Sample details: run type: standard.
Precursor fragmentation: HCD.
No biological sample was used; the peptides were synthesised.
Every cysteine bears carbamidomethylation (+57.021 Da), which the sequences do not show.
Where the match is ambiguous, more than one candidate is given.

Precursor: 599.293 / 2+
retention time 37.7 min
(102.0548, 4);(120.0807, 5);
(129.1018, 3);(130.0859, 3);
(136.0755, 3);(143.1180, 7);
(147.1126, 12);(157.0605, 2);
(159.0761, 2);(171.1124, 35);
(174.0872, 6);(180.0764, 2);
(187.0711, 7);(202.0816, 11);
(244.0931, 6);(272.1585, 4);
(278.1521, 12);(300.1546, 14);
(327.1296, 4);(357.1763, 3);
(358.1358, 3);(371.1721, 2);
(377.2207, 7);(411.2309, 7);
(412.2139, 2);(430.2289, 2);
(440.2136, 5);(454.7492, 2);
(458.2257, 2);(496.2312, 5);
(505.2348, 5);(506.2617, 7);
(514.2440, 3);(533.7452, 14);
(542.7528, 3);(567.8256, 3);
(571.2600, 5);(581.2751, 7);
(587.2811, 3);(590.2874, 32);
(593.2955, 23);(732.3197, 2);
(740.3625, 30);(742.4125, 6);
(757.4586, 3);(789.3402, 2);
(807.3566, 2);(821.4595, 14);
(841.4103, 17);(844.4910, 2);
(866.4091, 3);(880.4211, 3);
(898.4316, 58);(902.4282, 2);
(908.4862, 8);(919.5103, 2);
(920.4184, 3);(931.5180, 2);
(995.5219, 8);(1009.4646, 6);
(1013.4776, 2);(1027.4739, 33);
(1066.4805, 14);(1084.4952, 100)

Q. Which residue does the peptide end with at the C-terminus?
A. Lysine, written K.

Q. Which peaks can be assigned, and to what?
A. 102.0548 Imm-E, 120.0807 Imm-F, 129.1018 y1-H2O, 130.0859 y1-NH3, 143.1180 a2, 147.1126 y1, 159.0761 internal GT, 171.1124 b2, 187.0711 internal GE, 244.0931 internal GEG, 272.1585 a3, 278.1521 y2, 300.1546 b3, 357.1763 b4, 377.2207 y3, 430.2289 a5, 440.2136 b5-H2O, 458.2257 b5, 505.2348 y9-H2O++, 506.2617 y4, 514.2440 y9++, 533.7452 y10-H2O++, 542.7528 y10++, 587.2811 b6-H2O, 590.2874 precursor-H2O++, 593.2955 y5, 740.3625 y6, 841.4103 y7, 880.4211 y8-H2O, 898.4316 y8, 902.4282 b9-H2O, 1009.4646 y9-H2O, 1027.4739 y9, 1066.4805 y10-H2O, 1084.4952 y10

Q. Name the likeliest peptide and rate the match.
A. IGEGTFSEVMK
Chance of being right: 99%

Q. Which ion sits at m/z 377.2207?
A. Peak m/z 377.2207 -> y3: the last 3 residues (VMK), charge 1+.

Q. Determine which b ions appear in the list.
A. b2, b3, b4 and b5.